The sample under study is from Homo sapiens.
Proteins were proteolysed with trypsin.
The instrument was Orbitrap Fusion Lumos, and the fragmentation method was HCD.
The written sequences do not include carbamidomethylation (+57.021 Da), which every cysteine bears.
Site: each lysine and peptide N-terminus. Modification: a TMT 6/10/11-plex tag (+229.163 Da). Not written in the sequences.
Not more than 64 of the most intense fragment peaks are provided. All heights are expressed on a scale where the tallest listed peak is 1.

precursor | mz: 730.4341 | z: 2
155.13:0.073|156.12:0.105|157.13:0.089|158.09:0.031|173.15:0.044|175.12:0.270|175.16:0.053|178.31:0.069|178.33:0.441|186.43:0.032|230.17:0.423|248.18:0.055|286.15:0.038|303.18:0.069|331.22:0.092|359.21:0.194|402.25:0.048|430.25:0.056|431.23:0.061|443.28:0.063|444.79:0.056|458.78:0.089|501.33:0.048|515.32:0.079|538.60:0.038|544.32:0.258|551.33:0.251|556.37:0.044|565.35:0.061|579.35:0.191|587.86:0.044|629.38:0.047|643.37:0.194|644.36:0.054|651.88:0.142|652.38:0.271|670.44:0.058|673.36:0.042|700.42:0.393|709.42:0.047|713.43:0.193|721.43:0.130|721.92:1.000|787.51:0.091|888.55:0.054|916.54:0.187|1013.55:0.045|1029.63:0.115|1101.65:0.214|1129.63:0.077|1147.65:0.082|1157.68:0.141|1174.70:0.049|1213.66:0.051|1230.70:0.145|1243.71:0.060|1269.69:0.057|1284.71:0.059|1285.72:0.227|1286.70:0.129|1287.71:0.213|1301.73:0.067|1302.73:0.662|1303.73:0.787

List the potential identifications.
EAKELQQR (confidence 99%)

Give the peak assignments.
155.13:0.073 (unassigned)|156.12:0.105 (unassigned)|157.13:0.089 (unassigned)|158.09:0.031 (y(1)-NH3)|173.15:0.044 (unassigned)|175.12:0.270 (y(1))|175.16:0.053 (unassigned)|178.31:0.069 (unassigned)|178.33:0.441 (unassigned)|186.43:0.032 (unassigned)|230.17:0.423 (cleaved tag)|248.18:0.055 (unassigned)|286.15:0.038 (y(2)-NH3)|303.18:0.069 (y(2))|331.22:0.092 (a(1))|359.21:0.194 (b(1))|402.25:0.048 (a(2))|430.25:0.056 (b(2))|431.23:0.061 (y(3))|443.28:0.063 (unassigned)|444.79:0.056 (unassigned)|458.78:0.089 (b(4)^2)|501.33:0.048 (unassigned)|515.32:0.079 (b(5)^2)|538.60:0.038 (unassigned)|544.32:0.258 (y(4))|551.33:0.251 (y(7)^2)|556.37:0.044 (unassigned)|565.35:0.061 (unassigned)|579.35:0.191 (b(6)^2)|587.86:0.044 (unassigned)|629.38:0.047 (unassigned)|643.37:0.194 (b(7)^2)|644.36:0.054 (unassigned)|651.88:0.142 (unassigned)|652.38:0.271 (unassigned)|670.44:0.058 (unassigned)|673.36:0.042 (y(5))|700.42:0.393 (unassigned)|709.42:0.047 (unassigned)|713.43:0.193 (unassigned)|721.43:0.130 (precursor-H2O^2)|721.92:1.000 (precursor-NH3^2)|787.51:0.091 (b(3))|888.55:0.054 (a(4))|916.54:0.187 (b(4))|1013.55:0.045 (unassigned)|1029.63:0.115 (b(5))|1101.65:0.214 (y(7))|1129.63:0.077 (unassigned)|1147.65:0.082 (unassigned)|1157.68:0.141 (b(6))|1174.70:0.049 (unassigned)|1213.66:0.051 (unassigned)|1230.70:0.145 (unassigned)|1243.71:0.060 (unassigned)|1269.69:0.057 (unassigned)|1284.71:0.059 (unassigned)|1285.72:0.227 (unassigned)|1286.70:0.129 (unassigned)|1287.71:0.213 (unassigned)|1301.73:0.067 (unassigned)|1302.73:0.662 (unassigned)|1303.73:0.787 (unassigned)

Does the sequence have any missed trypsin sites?
1, located after K3.